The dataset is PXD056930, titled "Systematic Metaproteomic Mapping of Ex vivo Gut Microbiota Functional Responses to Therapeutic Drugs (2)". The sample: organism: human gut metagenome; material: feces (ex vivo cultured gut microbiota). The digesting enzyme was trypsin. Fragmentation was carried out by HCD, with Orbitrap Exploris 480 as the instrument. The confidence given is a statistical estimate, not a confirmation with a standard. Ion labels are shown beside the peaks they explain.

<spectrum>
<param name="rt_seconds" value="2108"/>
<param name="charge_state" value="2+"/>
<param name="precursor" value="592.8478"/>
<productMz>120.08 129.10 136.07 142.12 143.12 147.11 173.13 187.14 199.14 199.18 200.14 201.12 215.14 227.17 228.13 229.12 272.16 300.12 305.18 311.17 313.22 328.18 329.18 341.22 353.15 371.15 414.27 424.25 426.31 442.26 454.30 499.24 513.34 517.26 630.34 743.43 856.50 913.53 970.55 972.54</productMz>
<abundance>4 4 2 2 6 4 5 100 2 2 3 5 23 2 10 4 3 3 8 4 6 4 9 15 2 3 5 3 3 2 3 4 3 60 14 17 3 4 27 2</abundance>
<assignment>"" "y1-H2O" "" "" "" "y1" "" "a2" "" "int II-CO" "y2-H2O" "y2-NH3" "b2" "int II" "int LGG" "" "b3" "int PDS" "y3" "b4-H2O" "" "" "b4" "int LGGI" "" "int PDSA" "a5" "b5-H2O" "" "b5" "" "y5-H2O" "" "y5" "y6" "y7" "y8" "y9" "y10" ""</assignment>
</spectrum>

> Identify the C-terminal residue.
Lysine [K].

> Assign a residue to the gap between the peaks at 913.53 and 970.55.
Observed difference: 57.02. Matching residue: glycine (G). Residue mass: 57.02.

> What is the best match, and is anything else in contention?
TLGGIIIPDSAK (very strong)

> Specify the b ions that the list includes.
b2, b3, b4 and b5.

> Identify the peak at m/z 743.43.
mz=743.43; ion=y7; description=the last 7 residues (IIPDSAK), charge 1+